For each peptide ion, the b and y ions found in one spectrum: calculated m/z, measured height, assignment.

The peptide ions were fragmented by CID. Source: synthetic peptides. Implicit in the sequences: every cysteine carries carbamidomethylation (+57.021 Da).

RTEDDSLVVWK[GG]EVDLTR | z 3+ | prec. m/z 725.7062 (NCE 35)
(258.156,3) b2
(276.167,8) y2
(352.646,1) b6 2+
(387.199,2) b3
(389.251,29) y3
(409.188,2) b7 2+
(458.722,10) b8 2+
(487.767,17) y7 2+
(502.226,9) b4
(504.278,37) y4
(508.256,5) b9 2+
(580.807,80) y8 2+
(601.296,9) b10 2+
(603.346,34) y5
(617.253,10) b5
(630.341,47) y9 2+
(679.875,8) y10 2+
(704.285,11) b6
(732.389,48) y6
(779.933,7) y12 2+
(786.886,6) b12 2+
(817.369,44) b7
(836.420,7) b13 2+
(837.446,13) y13 2+
(893.934,12) b14 2+
(894.960,17) y14 2+
(916.437,97) b8
(950.476,7) b15 2+
(959.481,2) y15 2+
(974.527,39) y7
(1001.000,8) b16 2+
(1010.005,1) y16 2+
(1015.505,100) b9
(1160.606,32) y8
(1201.585,20) b10
(1259.674,13) y9

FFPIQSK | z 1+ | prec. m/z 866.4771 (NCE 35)
(295.144,2) b2
(362.203,7) y3
(392.197,3) b3
(475.287,3) y4
(505.281,3) b4
(572.340,100) y5
(633.340,9) b5
(719.409,5) y6
(720.372,13) b6

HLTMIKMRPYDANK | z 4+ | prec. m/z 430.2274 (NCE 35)
(147.113,8) y1
(251.150,21) b2
(261.156,3) y2
(288.484,3) y7 3+
(332.193,21) y3
(337.858,7) b8 3+
(352.198,15) b3
(354.172,5) y6 2+
(374.862,11) y9 3+
(412.557,15) y10 3+
(424.563,15) b10 3+
(447.220,5) y4
(456.237,5) y11 3+
(462.906,66) b11 3+
(483.238,36) b4
(486.585,20) b12 3+
(489.920,31) y12 3+
(497.742,100) y8 2+
(506.283,3) b8 2+
(527.614,48) y13 3+
(554.810,11) b9 2+
(561.790,85) y9 2+
(596.323,28) b5
(610.283,3) y5
(618.332,20) y10 2+
(636.341,3) b10 2+
(683.852,8) y11 2+
(693.855,8) b11 2+
(707.336,3) y6
(729.373,30) b12 2+
(734.376,7) y12 2+

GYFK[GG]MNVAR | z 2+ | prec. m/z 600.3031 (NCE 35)
(175.119,2) y1
(221.092,3) b2
(246.156,14) y2
(345.224,9) y3
(368.160,4) b3
(416.727,8) y6 2+
(459.267,23) y4
(490.261,100) y7 2+
(571.792,16) y8 2+
(590.308,53) y5
(610.298,10) b4
(741.339,12) b5
(832.446,22) y6
(855.382,4) b6
(954.450,14) b7
(979.514,8) y7
(1025.487,9) b8

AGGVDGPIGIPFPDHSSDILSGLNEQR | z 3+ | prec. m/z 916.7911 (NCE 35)
(303.178,1) y2
(400.183,4) b5
(457.204,2) b6
(546.263,3) y4
(659.347,2) y5
(667.341,4) b8
(716.369,7) y6
(724.362,2) b9
(728.363,3) y13 2+
(802.889,1) b17 2+
(803.401,14) y7
(834.403,13) y15 2+
(837.446,17) b10
(860.402,3) b18 2+
(907.937,2) y16 2+
(956.463,100) y17 2+
(973.486,5) b20 2+
(1013.005,5) y18 2+
(1017.002,2) b21 2+
(1029.569,5) y9
(1041.516,43) y19 2+
(1081.568,4) b12
(1098.058,3) y20 2+
(1102.055,2) b23 2+
(1144.596,2) y10
(1146.585,28) y21 2+
(1175.095,46) y22 2+
(1223.598,5) b25 2+
(1231.628,2) y11
(1232.609,35) y23 2+
(1318.660,2) y12
(1455.719,2) y13